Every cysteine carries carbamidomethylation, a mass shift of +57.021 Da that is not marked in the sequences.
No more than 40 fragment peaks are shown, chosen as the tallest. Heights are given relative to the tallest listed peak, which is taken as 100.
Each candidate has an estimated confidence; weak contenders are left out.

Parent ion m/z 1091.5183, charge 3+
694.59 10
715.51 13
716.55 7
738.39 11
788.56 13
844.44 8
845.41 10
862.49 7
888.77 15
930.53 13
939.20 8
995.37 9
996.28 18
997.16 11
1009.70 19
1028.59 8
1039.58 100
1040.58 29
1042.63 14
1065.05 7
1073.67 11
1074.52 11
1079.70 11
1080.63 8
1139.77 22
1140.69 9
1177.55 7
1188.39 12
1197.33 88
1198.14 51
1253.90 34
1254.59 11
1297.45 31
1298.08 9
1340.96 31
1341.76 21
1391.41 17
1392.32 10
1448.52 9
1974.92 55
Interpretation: SSDSDTSSIDTVSNTSLTSGEGVDSKPSVSGLR - strong, 90%
Modifications: none
Elemental formula: C130H218N38O60
Monoisotopic mass: 3271.5175 Da
Precursor mass error: +4.7 ppm
Intensity explained: 62%
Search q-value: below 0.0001
Order taken from the database: S1-S4, T11-V12, T18-S19, G20-G22, V23-D24, S25-K26, P27-R33
Marked peaks: 715.51 is y7, 930.53 is y9, 694.59 is y14(2+), 788.56 is y16(2+), 845.41 is y17(2+), 888.77 is y18(2+), 939.20 is y19(2+), 996.28 is y20(2+), 1039.58 is y21(2+), 1139.77 is y23(2+), 1197.33 is y24(2+), 1253.90 is y25(2+), 1297.45 is y26(2+), 1340.96 is y27(2+), 1391.41 is y28(2+), 1448.52 is y29(2+), 995.37 is b10, 1065.05 is b22(2+), 1028.59 is y10-NH3, 862.49 is b9-H2O, 1177.55 is b12-H2O, 1254.59 is a13, 716.55 is y7+i

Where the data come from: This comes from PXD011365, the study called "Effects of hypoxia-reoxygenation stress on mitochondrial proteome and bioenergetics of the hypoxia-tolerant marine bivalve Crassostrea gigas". Source organism: Magallana gigas. Proteins were digested with trypsin. Fragment m/z values are accurate only to about 0.5.